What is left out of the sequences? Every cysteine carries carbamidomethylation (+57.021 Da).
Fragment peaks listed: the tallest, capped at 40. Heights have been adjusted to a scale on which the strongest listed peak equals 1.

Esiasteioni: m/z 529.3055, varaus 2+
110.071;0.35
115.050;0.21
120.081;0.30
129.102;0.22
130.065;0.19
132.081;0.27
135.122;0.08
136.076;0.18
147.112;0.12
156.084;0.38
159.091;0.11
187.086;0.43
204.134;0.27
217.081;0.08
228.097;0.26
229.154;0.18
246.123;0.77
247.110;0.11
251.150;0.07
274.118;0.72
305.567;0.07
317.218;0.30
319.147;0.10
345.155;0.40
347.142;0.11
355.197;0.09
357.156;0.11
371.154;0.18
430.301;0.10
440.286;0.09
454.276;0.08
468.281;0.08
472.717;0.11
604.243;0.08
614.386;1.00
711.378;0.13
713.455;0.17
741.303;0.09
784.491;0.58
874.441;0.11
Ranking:
- SWAVPSLGLK: secure, 99%
Modifications: none
Chemical formula: C50H80N12O13
Precursor error: -0.3 ppm
Matched intensity: 50%
Bonds covered: 6 of 9
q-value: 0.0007
Specificity: one end was not made by the enzyme
Ion assignments: 129.102 (y1-H2O), 147.112 (y1), 159.091 (W immonium), 246.123 (a2), 274.118 (b2), 317.218 (y3), 345.155 (b3), 355.197 (internal AVPS), 430.301 (y4), 468.281 (internal PSLGL), 614.386 (y6), 713.455 (y7), 784.491 (y8)

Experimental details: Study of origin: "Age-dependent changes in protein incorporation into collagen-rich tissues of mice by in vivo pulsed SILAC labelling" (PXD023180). Species of origin: Mus musculus. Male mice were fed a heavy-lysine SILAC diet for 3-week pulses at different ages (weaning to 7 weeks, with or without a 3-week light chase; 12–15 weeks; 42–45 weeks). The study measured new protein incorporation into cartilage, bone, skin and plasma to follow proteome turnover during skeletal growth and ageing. The peptides result from digestion with trypsin. Which fragmentation method? HCD.